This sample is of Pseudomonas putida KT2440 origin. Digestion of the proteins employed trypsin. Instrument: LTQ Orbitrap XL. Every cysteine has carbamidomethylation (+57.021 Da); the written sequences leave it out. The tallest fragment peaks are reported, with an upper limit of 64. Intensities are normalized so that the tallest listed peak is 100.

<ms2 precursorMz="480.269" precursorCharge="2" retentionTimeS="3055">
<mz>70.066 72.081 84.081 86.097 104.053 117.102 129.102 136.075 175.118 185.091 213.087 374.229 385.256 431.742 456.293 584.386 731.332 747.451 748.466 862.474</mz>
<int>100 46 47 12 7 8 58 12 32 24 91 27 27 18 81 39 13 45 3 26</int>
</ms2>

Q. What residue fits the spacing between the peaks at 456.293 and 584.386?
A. Taking the difference yields 128.093, in agreement with lysine (K), residue mass 128.095.

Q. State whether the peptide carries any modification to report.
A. No, none.

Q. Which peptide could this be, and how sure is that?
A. {"PDYKAPLR": "99%"}

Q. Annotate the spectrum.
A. 70.07 is immonium P, 84.08 is immonium K-NH3, 86.10 is immonium L/I, 136.08 is immonium Y, 175.12 is y1, 185.09 is a2, 213.09 is b2, 374.23 is y6++, 385.26 is y3, 431.74 is y7++, 456.29 is y4, 584.39 is y5, 747.45 is y6, 862.47 is y7

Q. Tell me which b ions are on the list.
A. b2.

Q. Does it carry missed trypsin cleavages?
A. 1, located after K4.

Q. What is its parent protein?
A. 3-methylmercaptopropionyl-CoA dehydrogenase (PP_0368, Q88QW6), residues 2 to 9.